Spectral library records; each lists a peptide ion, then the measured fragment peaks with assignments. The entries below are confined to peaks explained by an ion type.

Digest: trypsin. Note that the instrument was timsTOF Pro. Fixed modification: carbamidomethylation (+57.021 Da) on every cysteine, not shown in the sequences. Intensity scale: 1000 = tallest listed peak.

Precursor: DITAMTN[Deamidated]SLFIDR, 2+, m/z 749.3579
<peaks>
312.150 <124> <b3-H2O>
330.160 <100> <b3>
383.186 <576> <b4-H2O>
386.196 <71> <y3-NH3>
401.197 <194> <b4>
405.179 <61> <int TAMT>
550.297 <71> <y4>
615.266 <68> <b6-H2O>
626.291 <68> <y11-H2O++>
633.289 <98> <b6>
663.365 <185> <y5>
740.834 <113> <p-NH3++>
865.431 <942> <y7>
930.411 <114> <b9-H2O>
948.487 <113> <y8-H2O>
966.477 <1000> <y8>
1097.522 <617> <y9>
1168.562 <206> <y10>
1269.609 <63> <y11>
</peaks>
Probability: 0.95

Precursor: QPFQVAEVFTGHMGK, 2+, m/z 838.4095
<peaks>
276.133 <70> <int FQ>
373.179 <37> <b3>
484.214 <241> <b4-NH3>
501.240 <50> <b4>
529.248 <88> <y5>
583.280 <255> <b5-NH3>
630.290 <74> <y6>
643.809 <46> <y12-NH3++>
653.327 <32> <b6-H2O>
654.317 <187> <b6-NH3>
662.317 <123> <b12-H2O++>
717.340 <38> <y13-NH3++>
725.858 <46> <y13++>
728.339 <77> <b13-NH3++>
736.850 <40> <b13++>
765.864 <65> <y14-NH3++>
777.366 <207> <y7>
783.363 <38> <b7-NH3>
829.403 <677> <p-H2O++>
829.904 <1000> <p-NH3++>
876.434 <118> <y8>
1005.463 <139> <y9>
1076.507 <301> <y10>
1175.575 <100> <y11>
</peaks>
Probability: 0.99

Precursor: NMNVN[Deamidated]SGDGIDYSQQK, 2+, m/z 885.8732
<peaks>
246.086 <176> <b2>
360.130 <812> <b3>
386.201 <125> <y3-NH3>
403.226 <264> <y3>
431.204 <216> <a4>
459.198 <571> <b4>
490.258 <529> <y4>
557.198 <160> <b5-NH3>
574.219 <448> <b5>
653.315 <447> <y5>
661.261 <127> <b6>
763.320 <164> <y14++>
768.338 <1000> <y6>
876.879 <135> <p-H2O++>
877.359 <491> <p-NH3++>
877.862 <615> <p-NH3++ 13C>
890.315 <127> <b9>
938.446 <235> <y8>
1110.488 <222> <y10>
1197.545 <110> <y11>
1312.550 <760> <y12>
1411.626 <111> <y13>
</peaks>
Probability: 0.99

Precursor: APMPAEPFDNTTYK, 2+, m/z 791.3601
<peaks>
298.135 <191> <int PAE>
397.183 <74> <b4>
468.222 <97> <b5>
569.266 <132> <a6>
597.266 <244> <b6>
626.303 <171> <y5>
633.285 <78> <y11-NH3++>
641.796 <1000> <y11++>
707.313 <287> <y12++>
755.841 <155> <y13++>
782.849 <234> <p-NH3++>
985.460 <517> <y8>
1282.575 <156> <y11>
</peaks>
Probability: 0.99